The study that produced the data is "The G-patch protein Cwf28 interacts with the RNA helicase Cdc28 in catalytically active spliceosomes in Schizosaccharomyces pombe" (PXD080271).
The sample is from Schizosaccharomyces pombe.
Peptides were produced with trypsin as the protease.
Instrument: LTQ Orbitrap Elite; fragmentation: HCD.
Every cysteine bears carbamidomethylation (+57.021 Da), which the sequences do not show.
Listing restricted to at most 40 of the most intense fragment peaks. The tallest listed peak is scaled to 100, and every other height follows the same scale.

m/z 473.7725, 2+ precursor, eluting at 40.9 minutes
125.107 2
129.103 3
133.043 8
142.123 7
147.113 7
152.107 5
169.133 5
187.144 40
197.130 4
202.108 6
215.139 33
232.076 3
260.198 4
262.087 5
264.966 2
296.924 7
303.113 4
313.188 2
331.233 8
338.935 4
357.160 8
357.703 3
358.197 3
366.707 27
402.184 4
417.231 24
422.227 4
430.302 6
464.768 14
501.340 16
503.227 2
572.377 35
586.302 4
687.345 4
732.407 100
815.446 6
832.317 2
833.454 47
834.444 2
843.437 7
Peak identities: 732.407 is y7 | 833.454 is y8 | 187.144 is a2 | 572.377 is y6 | 215.139 is b2 | 366.707 is y7^2 | 417.231 is y8^2 | 501.340 is y5 | 464.768 is p-H2O^2 | 133.043 is imm(C(cam)) | 357.160 is b3-H2O | 331.233 is y3 | 147.113 is y1 | 430.302 is y4 | 815.446 is y8-H2O | 262.087 is TC internal | 687.345 is b7 | 260.198 is y2 | 197.130 is b2-H2O | 303.113 is CAA internal | 129.103 is y1-H2O | 358.197 is y7-NH3^2 | 232.076 is CA internal | 313.188 is AAVA internal
Possible peptides:
1. LTCAAVAIK, near certain
Mods: only the fixed ones
Chemical formula: C41H75N11O12S
Backbone bonds with an ion: 8 of 8
Protein: Probable pyruvate decarboxylase Pdc101 (pdc101, Q92345)
Observed mass: 945.530 Da